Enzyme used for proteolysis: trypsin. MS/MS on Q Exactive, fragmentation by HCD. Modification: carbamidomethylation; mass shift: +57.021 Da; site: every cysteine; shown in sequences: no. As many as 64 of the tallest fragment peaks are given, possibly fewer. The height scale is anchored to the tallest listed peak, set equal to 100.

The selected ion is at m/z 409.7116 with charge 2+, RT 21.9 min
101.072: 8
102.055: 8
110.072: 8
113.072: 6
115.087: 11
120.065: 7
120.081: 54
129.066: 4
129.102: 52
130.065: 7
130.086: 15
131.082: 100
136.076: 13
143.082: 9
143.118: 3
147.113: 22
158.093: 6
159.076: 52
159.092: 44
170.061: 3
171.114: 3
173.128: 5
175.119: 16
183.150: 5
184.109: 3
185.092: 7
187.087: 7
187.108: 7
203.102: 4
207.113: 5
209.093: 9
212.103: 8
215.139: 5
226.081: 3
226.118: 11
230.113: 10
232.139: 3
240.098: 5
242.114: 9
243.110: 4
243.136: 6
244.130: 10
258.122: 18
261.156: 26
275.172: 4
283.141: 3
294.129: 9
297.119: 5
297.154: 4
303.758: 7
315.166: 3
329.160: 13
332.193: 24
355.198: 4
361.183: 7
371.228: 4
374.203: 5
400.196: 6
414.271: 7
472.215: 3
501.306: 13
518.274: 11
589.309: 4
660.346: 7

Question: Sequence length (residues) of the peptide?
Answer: The peptide is 8 residues long.

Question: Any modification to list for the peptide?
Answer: Nope.

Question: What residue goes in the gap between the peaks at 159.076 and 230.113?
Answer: A residue mass of 71.037, that of alanine (A), matches the observed gap of 71.037.

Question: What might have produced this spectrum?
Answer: SAAAWANK [0.99]

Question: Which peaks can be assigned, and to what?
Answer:
internal-AA-CO 115.087
y1-H2O 129.102
y1-NH3 130.086
a2 131.082
internal-AA 143.082
y1 147.113
b2 159.076
Imm-W 159.092
b3-H2O 212.103
b3 230.113
y2-NH3 244.130
internal-AW 258.122
y2 261.156
b4-H2O 283.141
y3-NH3 315.166
internal-AAW 329.160
y3 332.193
internal-AAAW 400.196
y4 518.274
y5 589.309
y6 660.346